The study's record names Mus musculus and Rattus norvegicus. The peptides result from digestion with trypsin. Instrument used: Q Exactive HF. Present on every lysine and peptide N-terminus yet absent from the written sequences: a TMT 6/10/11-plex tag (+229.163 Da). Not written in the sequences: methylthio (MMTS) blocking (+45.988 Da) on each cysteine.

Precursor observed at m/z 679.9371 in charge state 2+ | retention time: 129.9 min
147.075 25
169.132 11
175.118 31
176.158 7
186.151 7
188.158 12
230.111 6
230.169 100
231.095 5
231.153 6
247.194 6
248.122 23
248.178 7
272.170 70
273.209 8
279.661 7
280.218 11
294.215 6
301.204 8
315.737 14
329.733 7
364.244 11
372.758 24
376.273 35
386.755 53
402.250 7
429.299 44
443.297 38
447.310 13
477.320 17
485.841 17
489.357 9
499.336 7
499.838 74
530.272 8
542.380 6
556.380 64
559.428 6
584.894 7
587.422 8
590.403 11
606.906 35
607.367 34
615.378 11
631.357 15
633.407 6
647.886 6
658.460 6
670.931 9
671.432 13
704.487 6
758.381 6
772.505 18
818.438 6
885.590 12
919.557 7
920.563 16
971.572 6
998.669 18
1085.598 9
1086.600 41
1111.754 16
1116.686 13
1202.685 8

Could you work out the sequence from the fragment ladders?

Neutral mass 1357.860 Da (precursor m/z 679.9371, 2+).

b ladder (N-terminus first), start = proton (1.007):
b1 587.422: +586.415 = K(+229.16) with the terminal +229.16
b2 658.460: +71.038 = A
b3 772.505: +114.045 = N
b4 885.590: +113.085 = L/I
b5 998.669: +113.079 = L/I
b6 1111.754: +113.085 = L/I
The whole peptide (MH+ - H2O) lies 229.10 above the last b ion, matching a mass that would fit Q + T

Result: KANLLL{229.10}, incomplete where a mass is shown. Each L may be isoleucine.

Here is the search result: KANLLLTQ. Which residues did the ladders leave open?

The gap of 229.10 is TQ, calculated 229.106.
Peptide mass: 1357.870 Da (calculated).

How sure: 0.99
Marked peaks: {"147.075": "y1", "248.122": "y2", "587.422": "b1", "658.460": "b2", "772.505": "b3", "885.590": "b4", "443.297": "b4++", "998.669": "b5", "499.838": "b5++", "1111.754": "b6", "556.380": "b6++", "606.906": "b7++", "230.111": "y2-H2O", "231.095": "y2-NH3", "559.428": "a1", "670.931": "precursor-H2O++", "230.169": "whole tag", "671.432": "precursor-H2O++ isotope"}